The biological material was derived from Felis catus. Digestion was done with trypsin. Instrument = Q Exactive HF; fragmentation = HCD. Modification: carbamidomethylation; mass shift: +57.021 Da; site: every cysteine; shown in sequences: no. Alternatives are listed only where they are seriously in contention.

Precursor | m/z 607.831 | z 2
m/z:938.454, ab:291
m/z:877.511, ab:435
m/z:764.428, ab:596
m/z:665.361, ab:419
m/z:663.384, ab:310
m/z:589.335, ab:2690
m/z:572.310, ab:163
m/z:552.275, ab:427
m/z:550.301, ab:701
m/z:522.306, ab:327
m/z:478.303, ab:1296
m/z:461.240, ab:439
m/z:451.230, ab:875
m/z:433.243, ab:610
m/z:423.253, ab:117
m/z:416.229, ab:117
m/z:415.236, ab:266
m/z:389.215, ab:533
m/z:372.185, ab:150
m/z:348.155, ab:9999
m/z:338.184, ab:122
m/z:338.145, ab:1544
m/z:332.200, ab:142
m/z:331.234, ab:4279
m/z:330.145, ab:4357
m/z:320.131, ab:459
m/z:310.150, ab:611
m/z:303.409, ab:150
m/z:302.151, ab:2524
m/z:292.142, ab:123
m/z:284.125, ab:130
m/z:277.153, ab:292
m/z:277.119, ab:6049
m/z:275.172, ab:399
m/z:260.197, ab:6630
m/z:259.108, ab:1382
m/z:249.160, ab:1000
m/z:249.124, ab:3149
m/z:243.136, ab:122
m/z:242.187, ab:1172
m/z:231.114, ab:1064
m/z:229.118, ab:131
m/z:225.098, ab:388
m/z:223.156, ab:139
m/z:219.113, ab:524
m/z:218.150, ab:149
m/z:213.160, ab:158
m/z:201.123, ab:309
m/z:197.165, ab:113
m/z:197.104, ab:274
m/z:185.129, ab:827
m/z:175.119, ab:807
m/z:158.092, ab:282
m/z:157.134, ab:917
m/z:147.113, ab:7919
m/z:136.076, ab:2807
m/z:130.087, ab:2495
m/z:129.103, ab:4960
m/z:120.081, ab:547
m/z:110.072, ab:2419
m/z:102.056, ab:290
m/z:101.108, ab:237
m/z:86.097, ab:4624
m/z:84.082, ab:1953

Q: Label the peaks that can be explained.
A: 147.11 y1 | 218.15 y2 | 275.17 y3 | 389.22 y4 | 552.28 y5 | 665.36 y6 | 764.43 y7 | 877.51 y8 | 338.15 b3 | 451.23 b4 | 550.30 b5 | 663.38 b6 | 332.20 b6++ | 129.10 y1-H2O | 130.09 y1-NH3 | 201.12 y2-NH3 | 372.19 y4-NH3 | 320.13 b3-H2O | 310.15 a3 | 522.31 a5 | 338.18 int SHL | 84.08 imm. K-NH3 | 86.10 imm. L/I | 101.11 imm. K | 110.07 imm. H | 136.08 imm. Y

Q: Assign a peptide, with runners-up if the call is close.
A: (ac)-ASHLVLYNGAK (prob. 99%)

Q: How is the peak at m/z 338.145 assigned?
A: m/z 338.145 = b3; the first 3 residues (ASH), charge 1+.